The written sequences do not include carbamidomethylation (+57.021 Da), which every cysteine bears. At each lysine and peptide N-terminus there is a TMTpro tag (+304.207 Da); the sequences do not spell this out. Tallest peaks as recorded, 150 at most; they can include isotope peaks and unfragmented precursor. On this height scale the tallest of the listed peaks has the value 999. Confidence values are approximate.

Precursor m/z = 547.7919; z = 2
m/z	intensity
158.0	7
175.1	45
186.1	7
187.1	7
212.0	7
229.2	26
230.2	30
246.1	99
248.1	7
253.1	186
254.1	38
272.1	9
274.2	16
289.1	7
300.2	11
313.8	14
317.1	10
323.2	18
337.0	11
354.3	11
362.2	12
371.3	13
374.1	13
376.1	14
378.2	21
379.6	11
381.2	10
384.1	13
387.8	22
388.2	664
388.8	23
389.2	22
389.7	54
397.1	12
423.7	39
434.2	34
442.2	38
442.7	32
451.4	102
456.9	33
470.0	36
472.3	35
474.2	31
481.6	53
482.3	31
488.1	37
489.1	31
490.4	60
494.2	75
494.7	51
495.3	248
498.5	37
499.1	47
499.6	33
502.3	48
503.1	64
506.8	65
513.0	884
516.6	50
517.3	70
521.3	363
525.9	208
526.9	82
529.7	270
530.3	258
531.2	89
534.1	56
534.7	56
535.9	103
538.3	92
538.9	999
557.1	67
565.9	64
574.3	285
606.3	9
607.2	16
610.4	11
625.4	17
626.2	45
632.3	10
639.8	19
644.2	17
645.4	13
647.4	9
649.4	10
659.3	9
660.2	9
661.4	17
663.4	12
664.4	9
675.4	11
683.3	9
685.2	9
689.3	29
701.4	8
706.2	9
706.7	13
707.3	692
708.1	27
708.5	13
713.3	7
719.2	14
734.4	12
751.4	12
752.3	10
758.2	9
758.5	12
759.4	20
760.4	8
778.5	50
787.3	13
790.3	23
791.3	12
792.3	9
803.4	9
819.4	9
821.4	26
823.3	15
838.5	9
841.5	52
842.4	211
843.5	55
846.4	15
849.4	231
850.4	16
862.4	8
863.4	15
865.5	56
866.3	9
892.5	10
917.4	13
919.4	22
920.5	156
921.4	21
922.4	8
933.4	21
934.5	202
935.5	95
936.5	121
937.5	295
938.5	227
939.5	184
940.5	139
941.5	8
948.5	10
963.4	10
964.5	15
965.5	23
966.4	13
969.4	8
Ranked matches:
1. TDADAAAR - confident
Modifications: only the fixed ones
Chemical formula: C38[13C]7H76N12[15N]2O17
Calculated mass: 1093.5688 Da
Precursor mass error: +0.4 ppm
Bonds covered: 5 of 7
From protein: Transglutaminase-like enzyme, putative cysteine protease (KY5_2076, A0A291Q6M9)
Residues: 662-669
Protein's organism: Streptomyces formicae
Order taken from the database: T1-D2, A3-D4
Peak annotations: y1 at 175.1 | y2-NH3 at 229.2 | y2 at 246.1 | a1 at 378.2 | y4 at 388.2 | b2 at 521.3 | p-H2O^2 at 538.9 | y6 or b3-H2O at 574.3 | b4 at 707.3 | b4 iso1 at 708.1 | b5 at 778.5 | a6 at 821.4 | b6 at 849.4 | b6 iso1 at 850.4 | b7 at 920.5 | b7 iso1 at 921.4

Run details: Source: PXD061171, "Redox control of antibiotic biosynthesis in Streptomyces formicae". Source organism: Streptomyces formicae. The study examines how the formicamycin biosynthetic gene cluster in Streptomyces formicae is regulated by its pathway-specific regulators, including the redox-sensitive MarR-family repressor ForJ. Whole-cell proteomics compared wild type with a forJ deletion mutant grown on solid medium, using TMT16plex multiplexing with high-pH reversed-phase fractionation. Conditions of this sample: material: whole-cell biomass; medium: SFM agar; time: 5 days growth. Enzyme: trypsin. For these measurements the instrument was Orbitrap Eclipse and fragmentation was done by CID. MS2 resolution: low (0.5 m/z tolerance).